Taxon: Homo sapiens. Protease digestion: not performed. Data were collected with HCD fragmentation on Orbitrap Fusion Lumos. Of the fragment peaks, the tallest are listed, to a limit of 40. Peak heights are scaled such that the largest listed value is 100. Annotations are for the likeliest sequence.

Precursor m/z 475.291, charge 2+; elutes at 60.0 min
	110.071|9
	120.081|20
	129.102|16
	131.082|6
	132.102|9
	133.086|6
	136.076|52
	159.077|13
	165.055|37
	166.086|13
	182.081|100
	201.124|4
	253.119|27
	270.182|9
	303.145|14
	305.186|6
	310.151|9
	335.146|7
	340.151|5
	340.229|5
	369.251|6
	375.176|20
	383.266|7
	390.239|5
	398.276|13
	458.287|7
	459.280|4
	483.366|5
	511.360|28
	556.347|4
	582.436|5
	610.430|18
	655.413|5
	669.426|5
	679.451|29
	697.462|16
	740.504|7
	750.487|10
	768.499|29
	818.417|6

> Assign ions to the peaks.
182.081: y1; 253.119: y2; 340.151: y3; 398.276: b4; 511.360: b5; 610.430: b6; 697.462: b7; 768.499: b8; 679.451: b7-H2O; 340.229: b7-H2O++; 750.487: b8-H2O; 483.366: a5; 582.436: a6; 740.504: a8; 131.082: int SA-CO; 159.077: int SA; 270.182: int LGV; 369.251: int GVIV; 383.266: int LGVI; 136.076: immonium Y

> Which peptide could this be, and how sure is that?
1) KLGVIVSAY | near certain, 99%

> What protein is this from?
Tensin-2 (TNS2, Q63HR2), residues 237 to 245.

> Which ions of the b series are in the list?
b4, b5, b6, b7 and b8.

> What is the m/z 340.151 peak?
The peak at m/z 340.151 comes from y3, that is, the last 3 residues (SAY), charge 1+.